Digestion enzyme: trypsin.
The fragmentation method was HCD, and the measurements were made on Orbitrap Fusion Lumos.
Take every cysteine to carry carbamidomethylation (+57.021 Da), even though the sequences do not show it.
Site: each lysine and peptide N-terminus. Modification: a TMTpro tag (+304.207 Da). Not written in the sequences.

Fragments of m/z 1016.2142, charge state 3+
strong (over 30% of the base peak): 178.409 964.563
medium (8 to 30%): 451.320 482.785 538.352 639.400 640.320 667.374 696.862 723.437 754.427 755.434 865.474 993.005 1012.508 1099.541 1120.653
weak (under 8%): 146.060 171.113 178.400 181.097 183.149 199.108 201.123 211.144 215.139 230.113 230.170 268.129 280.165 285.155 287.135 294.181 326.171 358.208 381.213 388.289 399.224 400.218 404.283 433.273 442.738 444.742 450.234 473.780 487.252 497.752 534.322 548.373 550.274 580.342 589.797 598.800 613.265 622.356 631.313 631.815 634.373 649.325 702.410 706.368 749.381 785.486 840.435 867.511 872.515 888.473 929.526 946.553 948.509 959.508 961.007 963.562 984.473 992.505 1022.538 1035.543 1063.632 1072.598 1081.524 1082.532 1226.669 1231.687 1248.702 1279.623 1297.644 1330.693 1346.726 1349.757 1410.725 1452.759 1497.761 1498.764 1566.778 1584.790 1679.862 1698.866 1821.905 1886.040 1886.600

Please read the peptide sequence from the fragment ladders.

Precursor m/z 1016.2142 at 3+ works out to 3045.621 Da neutral mass.

y ladder, read from the C-terminal end, beginning with water plus a proton (19.018):
y1 451.320: +432.302 = K(+304.21)
y2 538.352: +87.032 = S
y3 639.400: +101.048 = T
y4 754.427: +115.027 = D
y5 867.511: +113.084 = L/I
y6 964.563: +97.052 = P
y7 1063.632: +99.069 = V
y8 1120.653: +57.021 = G
y9 1248.702: +128.049 = Q
y10 1349.757: +101.055 = T
From the final y ion to the whole peptide (MH+): 1696.87 = an unread stretch

Stepping through the b ions from the N-terminus, beginning from a proton (1.007):
b1 433.273: +432.266 = Q with the terminal +304.21
b2 580.342: +147.069 = F
b3 667.374: +87.032 = S
b5 865.474: +198.100 = a gap (could be P + T, in either order)
b6 1012.508: +147.034 = M(+15.99)
b7 1099.541: +87.033 = S
b9 1297.644: +198.103 = a gap (could be P + T, in either order)
b10 1410.725: +113.081 = L/I
b11 1497.761: +87.036 = S
b12 1584.790: +87.029 = S

The complement of y 1349.757 lies 113.09 from b 1584.790: L/I

These singly charged ions give only part of the sequence: QFS[gap 198.100]M(+15.99)S[gap 198.103]LSSLTQGVPLDTSK. L is written for L/I.

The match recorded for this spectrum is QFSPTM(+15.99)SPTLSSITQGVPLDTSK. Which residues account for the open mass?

198.100 Da is PT, whose residues add up to 198.100.
198.103 Da is PT, whose residues add up to 198.100.
The whole peptide comes to 3045.619 Da, against 3045.621 measured.

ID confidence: 99%
Peak annotations: 171.113 [int(PT-CO)], 181.097 [int(PT-H2O)], 183.149 [int(PL-CO)], 199.108 [int(PT)], 201.123 [int(LS)], 211.144 [int(PL)], 215.139 [int(TL)], 230.113 [int(TQ)], 285.155 [int(QGV)], 287.135 [int(TQG)], 326.171 [int(PLD)], 399.224 [int(SPTL)], 400.218 [int(ITQG)], 433.273 [b1], 451.320 [y1], 473.780 [y6-H2O++], 482.785 [y6++], 538.352 [y2], 580.342 [b2], 639.400 [y3], 667.374 [b3], 754.427 [y4], 865.474 [b5], 867.511 [y5], 946.553 [y6-H2O], 948.509 [b6-CH4SO], 964.563 [y6], 1012.508 [b6], 1035.543 [b7-CH4SO], 1063.632 [y7], 1081.524 [b7-H2O], 1082.532 [b7-H2O isotope], 1099.541 [b7], 1120.653 [y8], 1231.687 [y9-NH3], 1248.702 [y9], 1279.623 [b9-H2O], 1297.644 [b9], 1346.726 [b10-CH4SO], 1349.757 [y10], 1410.725 [b10], 1497.761 [b11], 1498.764 [b11 isotope], 1566.778 [b12-H2O], 1584.790 [b12], 1679.862 [b13-H2O]